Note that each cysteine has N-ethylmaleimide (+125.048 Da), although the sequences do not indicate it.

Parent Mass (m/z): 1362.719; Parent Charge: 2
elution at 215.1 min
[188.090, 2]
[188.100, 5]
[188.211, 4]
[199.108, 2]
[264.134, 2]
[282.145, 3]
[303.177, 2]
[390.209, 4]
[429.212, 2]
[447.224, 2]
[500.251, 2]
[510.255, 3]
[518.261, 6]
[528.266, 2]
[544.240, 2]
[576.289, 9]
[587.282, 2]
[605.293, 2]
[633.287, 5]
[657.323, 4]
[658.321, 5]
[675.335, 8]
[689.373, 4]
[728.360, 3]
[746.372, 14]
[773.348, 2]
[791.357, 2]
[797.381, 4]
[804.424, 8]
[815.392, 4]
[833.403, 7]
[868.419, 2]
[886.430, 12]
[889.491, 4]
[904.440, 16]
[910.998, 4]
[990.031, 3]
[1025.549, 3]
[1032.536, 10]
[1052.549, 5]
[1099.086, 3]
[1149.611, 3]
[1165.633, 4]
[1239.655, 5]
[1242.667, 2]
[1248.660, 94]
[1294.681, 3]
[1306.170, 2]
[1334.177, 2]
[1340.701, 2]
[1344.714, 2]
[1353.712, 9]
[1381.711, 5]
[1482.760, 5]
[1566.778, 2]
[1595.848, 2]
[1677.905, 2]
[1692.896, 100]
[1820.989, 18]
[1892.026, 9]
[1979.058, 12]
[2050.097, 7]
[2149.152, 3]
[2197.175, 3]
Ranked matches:
1) IDPTTFASAKPLTSEIYSLIWSGAR: 0.99
Calculated monoisotopic mass: 2723.4170 Da
Backbone bonds with an ion: 20 of 24
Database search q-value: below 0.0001
Residues the ladder does not order: P3-T4, S18-L19, G23-R25
Fragment ions: 1692.90 y15, 1248.66 y23^2+, 1820.99 y16, 904.44 b9, 746.37 b7, 1979.06 y18, 886.43 b9-H2O, 1032.54 b10, 576.29 y5, 1353.71 precursor-H2O^2+, 1892.03 y17, 675.34 b6, 2050.10 y19, 833.40 b8, 518.26 PTTFA internal, 1482.76 y13, 1381.71 y12, 1052.55 y9, 1239.66 y23-H2O^2+, 657.32 b6-H2O, 390.21 y4, 889.49 y8, 689.37 y6, 815.39 b8-H2O, 1165.63 y10, 911.00 y16^2+, 728.36 b7-H2O, 2149.15 b20, 1099.09 y20^2+, 1294.68 y11, 2197.18 y20, 1149.61 y21^2+, 1025.55 y19^2+, 990.03 y18^2+, 510.26 b5-H2O, 605.29 PTTFAS internal, 1595.85 y14, 528.27 b5, 447.22 PTTF internal, 1242.67 b12, 303.18 y3, 1306.17 y24^2+, 199.11 PT internal

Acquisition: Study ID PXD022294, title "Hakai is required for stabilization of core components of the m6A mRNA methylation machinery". Species sampled: Drosophila melanogaster. Sample details: strain: S2R+; material: cells; genotype: control knockdown (lacZ dsRNA). Enzymatic digestion was performed using trypsin. The mass spectrometer used was Q Exactive Plus, with HCD as the fragmentation method.